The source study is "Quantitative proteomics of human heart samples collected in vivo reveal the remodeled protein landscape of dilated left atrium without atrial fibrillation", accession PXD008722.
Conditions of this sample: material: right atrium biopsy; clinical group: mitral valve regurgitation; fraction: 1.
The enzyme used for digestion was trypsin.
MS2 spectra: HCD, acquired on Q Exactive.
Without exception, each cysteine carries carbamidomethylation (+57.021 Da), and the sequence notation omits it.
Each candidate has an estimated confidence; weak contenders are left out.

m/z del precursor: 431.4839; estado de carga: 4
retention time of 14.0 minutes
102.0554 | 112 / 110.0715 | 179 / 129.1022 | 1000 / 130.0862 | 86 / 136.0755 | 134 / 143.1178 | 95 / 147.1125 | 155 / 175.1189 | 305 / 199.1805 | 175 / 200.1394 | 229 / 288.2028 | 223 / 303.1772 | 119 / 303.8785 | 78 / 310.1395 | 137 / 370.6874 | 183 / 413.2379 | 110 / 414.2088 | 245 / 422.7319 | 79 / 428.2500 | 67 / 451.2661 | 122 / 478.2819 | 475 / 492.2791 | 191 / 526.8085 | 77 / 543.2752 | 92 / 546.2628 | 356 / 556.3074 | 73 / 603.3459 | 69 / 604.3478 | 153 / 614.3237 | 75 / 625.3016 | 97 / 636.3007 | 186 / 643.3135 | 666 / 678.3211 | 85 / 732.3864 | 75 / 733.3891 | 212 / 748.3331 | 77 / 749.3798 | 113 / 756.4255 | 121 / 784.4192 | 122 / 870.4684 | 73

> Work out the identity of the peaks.
y1 +R (175.1189) | y2 +Q (303.1772) | y4 +DQ (546.2628) | y5 +P (643.3135) | y6 2+ +P (370.6874) | b2 +AK (200.1394) | b5 +IQD (556.3074) | b8 +KEG (870.4684) | b9 2+ +I (492.2791) | y3-NH3 (414.2088) | y5-H2O (625.3016) | internal PPD (310.1395) | internal KEGI (428.2500) | E immonium (102.0554)

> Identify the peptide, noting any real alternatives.
AKIQDKEGIPPDQQR
ID confidence: secure

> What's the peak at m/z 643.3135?
The identity of the m/z 643.3135 peak is y5: the last 5 residues (PDQQR), charge 1+.